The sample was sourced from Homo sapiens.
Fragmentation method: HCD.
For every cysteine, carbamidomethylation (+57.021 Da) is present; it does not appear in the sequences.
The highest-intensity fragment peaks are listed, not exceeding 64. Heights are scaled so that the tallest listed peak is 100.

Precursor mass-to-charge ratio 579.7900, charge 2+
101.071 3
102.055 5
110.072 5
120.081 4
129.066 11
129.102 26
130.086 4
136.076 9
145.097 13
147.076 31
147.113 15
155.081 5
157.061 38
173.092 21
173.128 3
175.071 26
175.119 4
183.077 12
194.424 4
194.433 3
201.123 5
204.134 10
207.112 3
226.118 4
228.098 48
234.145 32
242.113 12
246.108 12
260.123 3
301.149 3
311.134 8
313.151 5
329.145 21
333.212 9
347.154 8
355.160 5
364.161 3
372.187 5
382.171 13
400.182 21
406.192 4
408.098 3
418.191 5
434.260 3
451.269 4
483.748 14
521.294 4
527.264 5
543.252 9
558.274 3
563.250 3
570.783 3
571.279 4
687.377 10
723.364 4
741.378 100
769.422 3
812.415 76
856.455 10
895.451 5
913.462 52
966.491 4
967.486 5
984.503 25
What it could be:
1) SSATAYGSTVSK [very likely]
Modified residues: none
Theoretical neutral mass: 1157.5564 Da
Precursor mass error: +7.8 ppm
Organism: Homo sapiens
Precursor neutral mass: 1157.565 Da
Assigned peaks: y1-H2O (129.102); y1-NH3 (130.086); immonium Y (136.076); AT-CO internal (145.097); a2 (147.076); y1 (147.113); AT-H2O internal (155.081); b2-H2O (157.061); AT internal (173.092); TV-CO internal (173.128); b2 (175.071); TV internal (201.123); b3-H2O (228.098); y2 (234.145); SAT-H2O internal (242.113); b3 (246.108); SAT internal (260.123); b4-H2O (329.145); y3 (333.212); b4 (347.154); b5-H2O (400.182); b5 (418.191); y4 (434.260); y10-H2O 2+ (483.748); y5 (521.294); y11-H2O 2+ (527.264); b6-H2O (563.250); precursor-H2O 2+ (570.783); precursor-H2O 2+ 13C (571.279); y7-H2O (723.364); y7 (741.378); y8 (812.415); y9-H2O (895.451); y9 (913.462); y10-H2O (966.491); y10-H2O 13C (967.486); y10 (984.503)